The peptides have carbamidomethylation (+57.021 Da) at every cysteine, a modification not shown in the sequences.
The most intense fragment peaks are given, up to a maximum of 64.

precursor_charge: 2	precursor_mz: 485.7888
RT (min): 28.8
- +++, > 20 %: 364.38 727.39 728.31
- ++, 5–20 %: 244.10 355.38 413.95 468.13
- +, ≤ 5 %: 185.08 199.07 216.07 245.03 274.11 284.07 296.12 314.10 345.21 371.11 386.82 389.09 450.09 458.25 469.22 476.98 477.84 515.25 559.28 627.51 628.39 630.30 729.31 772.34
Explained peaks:
| m/z | ion |
|---|---|
| 274.11 | y2 +VR |
| 345.21 | y3 +A |
| 458.25 | y4 +L |
| 727.39 | y7 +PAT |
| 364.38 | y7++ |
| 413.95 | y8++ +V |
| 244.10 | b3 +SGV |
| 476.98 | precursor-H2O++ |
| 728.31 | y7 isotope |
Interpretation: SGVPATLAVR, 99%
Calculated mass: 969.5607 Da; Mass error: +2.4 ppm; Share of listed intensity explained: 79%; Backbone bonds with an ion: 5 of 9; Neutral mass: 969.563 Da; Stretches of unproven order: S1-G2, P4-T6, V9-R10

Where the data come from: Sample details: run type: standard; material: synthetic tryptic peptide pool. Spectra were acquired by CID fragmentation; the instrument was Orbitrap Fusion ETD. Fragments were measured at unit resolution, so match them within 0.5 m/z. The sample consists of synthetic peptides.